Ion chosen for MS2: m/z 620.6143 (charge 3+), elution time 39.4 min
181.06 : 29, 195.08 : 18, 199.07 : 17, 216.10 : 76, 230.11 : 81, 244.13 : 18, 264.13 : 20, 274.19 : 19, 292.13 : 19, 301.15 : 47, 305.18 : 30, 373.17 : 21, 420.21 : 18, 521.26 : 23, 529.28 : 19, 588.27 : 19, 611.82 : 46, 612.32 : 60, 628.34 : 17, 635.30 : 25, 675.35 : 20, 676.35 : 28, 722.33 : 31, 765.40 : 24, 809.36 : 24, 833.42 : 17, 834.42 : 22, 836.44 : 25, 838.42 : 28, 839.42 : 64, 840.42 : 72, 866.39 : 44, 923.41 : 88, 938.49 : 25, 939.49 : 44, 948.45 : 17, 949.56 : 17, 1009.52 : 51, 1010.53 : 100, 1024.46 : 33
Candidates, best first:
* SQSGVEFTTGGSSNTDTGK | 99%
Modifications: none; Explained intensity: 33%; Bond coverage: 11 of 18; Source protein: Non-selective voltage-gated ion channel VDAC3 (vdac3, B0R197); Residues: 70-88; Neutral mass: 1858.821 Da
Assigned peaks:
305.18 y3
420.21 y4
521.26 y5
635.30 y6
722.33 y7
809.36 y8
866.39 y9
923.41 y10
1024.46 y11
216.10 b2
588.27 b6
199.07 b2-NH3
244.13 SGV internal
373.17 SGVE internal

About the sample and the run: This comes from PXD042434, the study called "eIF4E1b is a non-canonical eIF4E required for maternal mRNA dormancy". Taxon: Danio rerio. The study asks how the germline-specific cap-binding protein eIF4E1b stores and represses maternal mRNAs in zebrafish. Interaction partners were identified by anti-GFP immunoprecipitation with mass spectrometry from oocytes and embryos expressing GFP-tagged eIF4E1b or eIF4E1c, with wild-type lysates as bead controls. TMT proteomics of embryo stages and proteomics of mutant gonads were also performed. Enzyme: trypsin. Ion dissociation was performed by HCD.